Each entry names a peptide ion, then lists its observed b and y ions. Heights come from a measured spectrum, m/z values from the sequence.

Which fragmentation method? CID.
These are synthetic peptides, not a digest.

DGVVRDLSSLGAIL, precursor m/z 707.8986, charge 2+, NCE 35
245.1860 80 y2
272.1241 20 b3
316.2231 10 y3
371.1925 20 b4
373.2445 60 y4
378.2060 20 b7++
465.2380 20 b9++
486.3286 50 y5
521.7800 20 b10++
522.8060 20 y10++
527.2936 60 b5
550.2908 170 b11++
572.3402 210 y11++
573.3607 130 y6
585.8093 859 b12++
621.8745 70 y12++
642.3206 999 b6
650.3852 80 y13++
660.3926 80 y7
755.4046 120 b7
773.4767 20 y8
842.4366 110 b8
888.5037 20 y9
929.4687 80 b9
1042.5527 240 b10
1044.6047 30 y10
1099.5742 50 b11
1143.6732 30 y11
1170.6113 480 b12

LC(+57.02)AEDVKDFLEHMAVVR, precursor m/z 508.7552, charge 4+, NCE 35
274.1220 60 b2
345.1591 10 b3
356.6998 30 y6++
373.2558 20 y3
444.2929 60 y4
448.9079 30 y11+++
477.7631 10 y8++
481.9308 999 y12+++
486.5625 40 b12+++
520.2731 20 y13+++
530.2427 20 b13+++
551.2973 20 y9++
563.2872 40 y14+++
575.3334 50 y5
586.9445 869 b15+++
589.2286 170 b5
608.8108 70 y10++
640.3098 589 y16+++
672.8583 40 y11++
729.3401 20 b12++
779.9059 20 y13++

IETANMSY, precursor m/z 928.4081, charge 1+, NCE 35
344.1816 30 b3
400.1537 90 y3
415.2187 40 b4
514.1966 190 y4
529.2617 350 b5
585.2337 90 y5
660.3021 999 b6
686.2814 519 y6
747.3342 679 b7
815.3240 20 y7

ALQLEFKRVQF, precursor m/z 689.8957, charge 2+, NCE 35
294.1448 45 y2
313.1870 318 b3
339.2083 125 y5++
393.2133 45 y3
412.7425 68 y6++
426.2711 148 b4
477.2638 57 y7++
493.7927 68 b8++
533.8058 284 y8++
543.3269 114 b9++
549.3143 863 y4
555.3137 170 b5
597.8351 783 y9++
607.3562 465 b10++
654.3771 363 y10++
677.4093 250 y5
702.3821 125 b6
824.4777 999 y6
830.4771 45 b7
953.5203 818 y7
986.5782 272 b8
1066.6044 681 y8
1085.6466 329 b9
1194.6630 114 y9

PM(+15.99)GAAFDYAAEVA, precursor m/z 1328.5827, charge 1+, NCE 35
444.1911 30 b5
591.2595 50 b6
706.2865 280 b7
869.3498 70 b8
885.3989 20 y8
940.3869 130 b9
1011.4241 170 b10
1084.4945 20 y11
1140.4667 509 b11
1231.5299 10 y12
1239.5350 999 b12

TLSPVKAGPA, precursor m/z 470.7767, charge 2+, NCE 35
187.1077 386 y2
215.1390 456 b2
302.1711 333 b3
320.1949 70 y7++
363.7109 648 y8++
426.2529 18 b9++
443.2613 18 y5
639.3824 543 y7
726.4145 999 y8

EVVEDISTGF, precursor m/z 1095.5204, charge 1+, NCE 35
328.1867 20 b3
411.1874 40 y4
457.2293 140 b4
524.2715 50 y5
572.2562 190 b5
639.2985 160 y6
685.3403 999 b6
768.3410 130 y7
772.3723 300 b7
867.4094 140 y8
873.4200 350 b8
930.4415 539 b9

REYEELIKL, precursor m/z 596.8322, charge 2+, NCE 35
260.1969 170 y2
373.2809 30 y3
486.3650 40 y4
531.2849 30 b8++
578.2569 130 b4
615.4076 30 y5
707.2995 130 b5
820.3835 280 b6
933.4677 999 b7
1061.5626 40 b8

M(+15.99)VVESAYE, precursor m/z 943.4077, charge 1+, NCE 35
311.1237 40 y2
346.1795 110 b3
382.1609 20 y3
469.1929 50 y4
475.2221 200 b4
562.2542 90 b5
598.2355 200 y5
633.2913 500 b6
697.3039 200 y6
796.3546 999 b7

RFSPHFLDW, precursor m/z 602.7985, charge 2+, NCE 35
205.0972 270 y1
244.6344 10 b4++
304.1768 30 b2
313.1639 140 b5++
320.1241 120 y2
386.6981 330 b6++
391.2088 70 b3
407.6978 10 y6++
433.2082 40 y3
443.2401 160 b7++
451.2138 20 y7++
488.2616 60 b4
500.7536 999 b8++
524.7480 10 y8++
580.2766 260 y4
625.3205 240 b5
717.3355 30 y5
772.3889 170 b6
814.3882 70 y6
885.4730 120 b7
1000.4999 619 b8

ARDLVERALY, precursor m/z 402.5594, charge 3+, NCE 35
182.0812 140 y1
278.1661 70 b5++
326.1767 10 y5++
342.6874 20 b6++
420.7379 10 b7++
456.2565 110 b4
512.7985 999 b9++
522.3035 20 y4
555.3250 20 b5
651.3461 140 y5

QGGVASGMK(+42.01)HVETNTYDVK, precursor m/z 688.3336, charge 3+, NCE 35
243.1088 20 b3
246.1812 150 y2
262.6394 10 y4++
342.1772 40 b4
361.2082 20 y3
370.1847 10 y6++
413.2143 60 b5
429.7105 40 b9++
485.2298 20 y8++
498.2400 30 b10++
500.2463 120 b6
524.2715 40 y4
534.7640 20 y9++
557.2678 40 b7
603.2935 190 y10++
612.2955 70 b12++
625.3192 50 y5
688.3083 10 b8
719.8408 20 b14++
739.3621 80 y6
753.8665 80 y12++
770.3646 20 b15++
782.3772 470 y13++
825.8932 639 y14++
840.4098 210 y7
858.4138 80 b9
861.4118 999 y15++
909.4098 200 b17++
910.9460 110 y16++
939.4567 170 y17++
958.9440 70 b18++
967.9675 90 y18++
969.4524 200 y8
995.4727 10 b10
1068.5208 90 y9
1205.5797 30 y10